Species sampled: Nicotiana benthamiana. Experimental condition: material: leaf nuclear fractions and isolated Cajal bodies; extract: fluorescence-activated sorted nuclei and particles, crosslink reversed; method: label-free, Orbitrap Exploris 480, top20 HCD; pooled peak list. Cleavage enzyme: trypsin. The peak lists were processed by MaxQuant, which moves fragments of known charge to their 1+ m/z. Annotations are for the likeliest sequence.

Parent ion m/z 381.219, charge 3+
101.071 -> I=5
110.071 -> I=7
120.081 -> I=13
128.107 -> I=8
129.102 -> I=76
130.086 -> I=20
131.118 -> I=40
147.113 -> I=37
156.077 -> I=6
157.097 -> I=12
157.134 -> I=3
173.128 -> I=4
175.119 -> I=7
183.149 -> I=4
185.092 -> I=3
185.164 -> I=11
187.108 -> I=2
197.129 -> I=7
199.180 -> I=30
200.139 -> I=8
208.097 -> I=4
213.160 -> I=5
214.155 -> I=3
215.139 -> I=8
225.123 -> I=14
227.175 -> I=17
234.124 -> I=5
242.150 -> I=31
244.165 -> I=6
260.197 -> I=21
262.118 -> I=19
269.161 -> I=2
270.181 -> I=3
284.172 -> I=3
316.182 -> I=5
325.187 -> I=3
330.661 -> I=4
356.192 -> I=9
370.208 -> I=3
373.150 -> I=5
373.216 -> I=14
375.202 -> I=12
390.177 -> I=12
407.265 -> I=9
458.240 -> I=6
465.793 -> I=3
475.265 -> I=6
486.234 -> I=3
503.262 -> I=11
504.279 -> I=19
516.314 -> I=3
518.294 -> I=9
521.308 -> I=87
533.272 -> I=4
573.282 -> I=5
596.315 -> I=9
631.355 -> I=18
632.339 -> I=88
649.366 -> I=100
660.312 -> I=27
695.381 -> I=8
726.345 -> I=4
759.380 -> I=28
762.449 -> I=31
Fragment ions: 110.071 = imm(H); 129.102 = a2+; 130.086 = y1-NH3+; 147.113 = y1+; 157.097 = b2+; 270.181 = b3+; 284.172 = y2+; 330.661 = y6++; 573.282 = y5+; 596.315 = y6-CH4SO+; 660.312 = y6+; 695.381 = y7-CH4SO+; 759.380 = y7+
Potential peptides:
1) GVLIVSAAM[+15.9949]HK, probability 99%
Mods: oxidation on M9; Elemental formula: C50H88N14O14S; Explained intensity: 24%; Cleavages seen: 7 of 10; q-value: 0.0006; Order taken from the database: G1-V2, A7-M9